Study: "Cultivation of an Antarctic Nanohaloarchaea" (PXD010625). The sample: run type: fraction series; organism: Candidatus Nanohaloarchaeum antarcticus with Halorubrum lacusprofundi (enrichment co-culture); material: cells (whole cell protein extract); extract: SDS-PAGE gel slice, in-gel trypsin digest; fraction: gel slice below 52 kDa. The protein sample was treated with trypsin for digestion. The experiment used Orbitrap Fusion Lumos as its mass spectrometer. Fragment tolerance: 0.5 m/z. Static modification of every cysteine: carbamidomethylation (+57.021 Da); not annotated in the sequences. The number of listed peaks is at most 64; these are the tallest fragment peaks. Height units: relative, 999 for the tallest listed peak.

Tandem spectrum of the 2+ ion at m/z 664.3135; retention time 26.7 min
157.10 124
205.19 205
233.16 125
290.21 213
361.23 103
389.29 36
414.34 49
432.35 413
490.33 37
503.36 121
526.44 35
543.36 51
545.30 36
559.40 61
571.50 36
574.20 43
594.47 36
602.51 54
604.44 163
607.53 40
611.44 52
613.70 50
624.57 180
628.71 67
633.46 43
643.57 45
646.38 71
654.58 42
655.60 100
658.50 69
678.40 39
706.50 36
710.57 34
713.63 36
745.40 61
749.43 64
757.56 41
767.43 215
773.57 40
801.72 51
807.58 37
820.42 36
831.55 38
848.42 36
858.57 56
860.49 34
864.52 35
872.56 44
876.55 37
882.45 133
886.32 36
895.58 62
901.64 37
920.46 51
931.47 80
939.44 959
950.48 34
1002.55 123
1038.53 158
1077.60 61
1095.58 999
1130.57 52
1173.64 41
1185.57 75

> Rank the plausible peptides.
TMGVGDYTAPSTK (99%)

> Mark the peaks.
- a2, 205.19
- b2, 233.16
- b3, 290.21
- a4, 361.23
- b4, 389.29
- y4-H2O, 414.34
- y4, 432.35
- y5, 503.36
- b6-H2O, 543.36
- y6, 604.44
- precursor-H2O++, 655.60
- y7-H2O, 749.43
- y7, 767.43
- y8-H2O, 864.52
- y8, 882.45
- y9, 939.44
- y10, 1038.53
- y11-H2O, 1077.60
- y11, 1095.58